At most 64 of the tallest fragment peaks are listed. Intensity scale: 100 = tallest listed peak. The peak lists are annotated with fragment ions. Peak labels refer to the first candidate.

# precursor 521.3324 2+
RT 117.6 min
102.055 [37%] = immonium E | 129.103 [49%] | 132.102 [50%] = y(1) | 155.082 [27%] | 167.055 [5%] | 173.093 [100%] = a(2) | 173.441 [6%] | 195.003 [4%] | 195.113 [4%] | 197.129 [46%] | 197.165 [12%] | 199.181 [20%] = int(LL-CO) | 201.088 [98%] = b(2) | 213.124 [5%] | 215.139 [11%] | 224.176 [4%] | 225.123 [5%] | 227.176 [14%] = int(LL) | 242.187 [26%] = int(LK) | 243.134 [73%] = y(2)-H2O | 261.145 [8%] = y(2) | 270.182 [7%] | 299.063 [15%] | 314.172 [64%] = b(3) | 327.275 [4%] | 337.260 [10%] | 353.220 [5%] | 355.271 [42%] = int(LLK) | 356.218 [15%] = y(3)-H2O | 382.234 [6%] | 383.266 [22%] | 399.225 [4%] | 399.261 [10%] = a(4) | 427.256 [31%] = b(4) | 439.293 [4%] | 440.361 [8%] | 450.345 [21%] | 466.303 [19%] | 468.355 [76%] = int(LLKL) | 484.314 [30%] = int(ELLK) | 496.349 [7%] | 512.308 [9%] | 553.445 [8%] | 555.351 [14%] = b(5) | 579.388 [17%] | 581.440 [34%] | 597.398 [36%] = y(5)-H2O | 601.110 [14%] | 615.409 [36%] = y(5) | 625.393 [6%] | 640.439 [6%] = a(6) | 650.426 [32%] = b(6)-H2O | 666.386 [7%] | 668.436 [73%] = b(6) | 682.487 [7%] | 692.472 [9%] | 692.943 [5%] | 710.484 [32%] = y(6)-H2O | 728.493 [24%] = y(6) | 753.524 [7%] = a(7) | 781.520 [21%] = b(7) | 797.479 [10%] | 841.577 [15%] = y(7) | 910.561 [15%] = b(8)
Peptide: AELLKLIEI, 0.99
Mods: none
Formula: C49H88N10O14
Bonds covered: 7 of 8
Protein: Vascular endothelial growth factor receptor 2 (KDR, P35968)
Protein positions: 1324-1332
Neutral mass: 1040.650 Da

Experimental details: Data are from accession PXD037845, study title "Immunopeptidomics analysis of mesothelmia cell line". Derived from Homo sapiens. Digestion protocol: none (no protease). Acquisition instrument: Orbitrap Fusion.